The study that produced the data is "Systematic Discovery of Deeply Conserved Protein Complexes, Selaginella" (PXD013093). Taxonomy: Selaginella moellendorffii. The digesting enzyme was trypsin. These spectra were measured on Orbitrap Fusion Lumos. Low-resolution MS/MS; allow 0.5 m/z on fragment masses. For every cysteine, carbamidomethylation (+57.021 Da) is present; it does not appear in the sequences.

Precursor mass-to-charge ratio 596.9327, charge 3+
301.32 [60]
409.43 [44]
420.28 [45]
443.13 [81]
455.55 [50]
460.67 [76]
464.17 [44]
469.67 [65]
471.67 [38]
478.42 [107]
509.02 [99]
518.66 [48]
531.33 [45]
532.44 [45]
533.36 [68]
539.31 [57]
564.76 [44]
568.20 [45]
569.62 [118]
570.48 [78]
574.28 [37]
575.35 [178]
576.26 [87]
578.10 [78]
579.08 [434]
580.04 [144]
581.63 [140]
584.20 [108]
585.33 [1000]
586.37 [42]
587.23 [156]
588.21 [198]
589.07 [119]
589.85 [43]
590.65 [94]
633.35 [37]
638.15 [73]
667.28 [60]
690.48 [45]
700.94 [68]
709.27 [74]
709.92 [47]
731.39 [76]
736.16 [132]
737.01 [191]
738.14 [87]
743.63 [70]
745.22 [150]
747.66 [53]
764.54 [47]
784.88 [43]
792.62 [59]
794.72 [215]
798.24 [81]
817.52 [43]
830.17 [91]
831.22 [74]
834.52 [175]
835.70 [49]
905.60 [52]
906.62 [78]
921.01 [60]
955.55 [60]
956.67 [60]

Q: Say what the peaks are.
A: [(633.35, "y6"), (834.52, "y8 +SN"), (955.55, "b8"), (478.42, "b8^2"), (579.08, "b10^2 +SN"), (745.22, "b13^2 +TCA"), (835.70, "y8+i")]

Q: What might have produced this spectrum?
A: EKADYNYASNTCAPGK (prob. 0.95)

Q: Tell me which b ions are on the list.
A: b8, b10 and b13.

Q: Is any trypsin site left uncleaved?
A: 1: after K2.

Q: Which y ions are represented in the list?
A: y6 and y8.